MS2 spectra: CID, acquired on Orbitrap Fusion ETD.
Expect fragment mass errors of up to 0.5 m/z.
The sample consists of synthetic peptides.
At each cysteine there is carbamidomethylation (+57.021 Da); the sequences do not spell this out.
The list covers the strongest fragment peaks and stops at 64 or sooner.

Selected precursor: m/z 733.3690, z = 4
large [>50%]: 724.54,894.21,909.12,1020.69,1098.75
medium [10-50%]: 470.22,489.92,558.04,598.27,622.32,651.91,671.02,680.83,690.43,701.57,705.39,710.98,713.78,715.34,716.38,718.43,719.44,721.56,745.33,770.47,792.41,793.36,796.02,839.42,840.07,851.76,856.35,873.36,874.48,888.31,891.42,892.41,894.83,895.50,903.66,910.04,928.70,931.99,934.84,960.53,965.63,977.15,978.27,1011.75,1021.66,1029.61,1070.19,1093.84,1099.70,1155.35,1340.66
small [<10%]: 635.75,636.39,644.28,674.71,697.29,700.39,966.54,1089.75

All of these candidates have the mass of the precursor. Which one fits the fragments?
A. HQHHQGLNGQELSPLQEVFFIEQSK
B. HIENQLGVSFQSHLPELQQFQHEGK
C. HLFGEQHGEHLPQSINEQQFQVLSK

(B)

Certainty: 99%
Labelled peaks:
1020.69	y17^2+
1098.75	y19^2+
894.21	y23^3+
909.12	b16^2+
680.83	y17^3+
796.02	y13^2+ or b14^2+
977.15	y16^2+
622.32	b5
792.41	b7
965.63	b17^2+
891.42	b8
671.02	b12^2+ or y11^2+
931.99	y24^3+
1070.19	y18^2+
873.36	y7
839.42	y14^2+
903.66	y15^2+
745.33	y6
1029.61	b18^2+
651.91	y16^3+
1340.66	y11 or b12
856.35	y7-NH3
892.41	b8 isotope
960.53	b9-H2O
489.92	b9^2+
1155.35	y20^2+
1093.84	b19^2+
793.36	b7 isotope
598.27	y5
470.22	y4
874.48	y7 isotope